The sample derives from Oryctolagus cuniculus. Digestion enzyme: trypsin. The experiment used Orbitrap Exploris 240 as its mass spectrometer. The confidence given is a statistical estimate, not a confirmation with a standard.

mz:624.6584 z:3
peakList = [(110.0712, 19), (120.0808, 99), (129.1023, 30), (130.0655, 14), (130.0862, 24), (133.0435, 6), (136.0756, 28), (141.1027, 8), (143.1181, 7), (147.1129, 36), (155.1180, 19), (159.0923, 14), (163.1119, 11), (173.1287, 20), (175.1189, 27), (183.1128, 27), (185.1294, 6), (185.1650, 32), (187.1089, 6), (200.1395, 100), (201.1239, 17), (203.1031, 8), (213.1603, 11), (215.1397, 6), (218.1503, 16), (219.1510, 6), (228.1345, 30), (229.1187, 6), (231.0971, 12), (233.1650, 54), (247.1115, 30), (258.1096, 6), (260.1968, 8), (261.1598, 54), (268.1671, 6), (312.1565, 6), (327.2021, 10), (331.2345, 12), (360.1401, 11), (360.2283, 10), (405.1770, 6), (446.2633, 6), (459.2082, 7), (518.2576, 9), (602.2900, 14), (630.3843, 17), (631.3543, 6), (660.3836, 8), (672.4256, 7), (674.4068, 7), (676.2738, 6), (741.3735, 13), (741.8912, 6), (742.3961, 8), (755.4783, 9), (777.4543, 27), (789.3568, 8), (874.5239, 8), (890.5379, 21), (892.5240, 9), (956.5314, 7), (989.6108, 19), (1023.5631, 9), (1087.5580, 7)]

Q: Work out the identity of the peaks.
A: y1+ = 147.11 | y2+ = 218.15 | y3+ = 331.23 | y4+ = 446.26 | y6+ = 672.43 | y8+ = 956.53 | y9+ = 1087.56 | b2+ = 228.13 | b3+ = 327.20 | y1-H2O+ = 129.10 | y1-NH3+ = 130.09 | y2-NH3+ = 201.12 | y8-CH4SO+ = 892.52 | y9-CH4SO+ = 1023.56 | b9-H2O++ = 518.26 | a2+ = 200.14 | internal TEE = 360.14 | internal VTEE = 459.21 | immonium H = 110.07 | y2+ 13C = 219.15

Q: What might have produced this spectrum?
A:
1) NLVTEEVMHM[Oxidation]LLDLAK	90%
2) NLVTEEVM[Oxidation]HMLLDLAK	5%
These differ only in where the modification sits.

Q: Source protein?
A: Glucose-6-phosphate isomerase (GPI, Q9N1E2), residues 58 to 73.

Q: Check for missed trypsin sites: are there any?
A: Zero.

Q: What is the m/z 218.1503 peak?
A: m/z 218.1503 is due to y2+, that is, the last 2 residues (AK), charge 1+.

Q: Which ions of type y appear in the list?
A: y1, y2, y3, y4, y6, y8 and y9.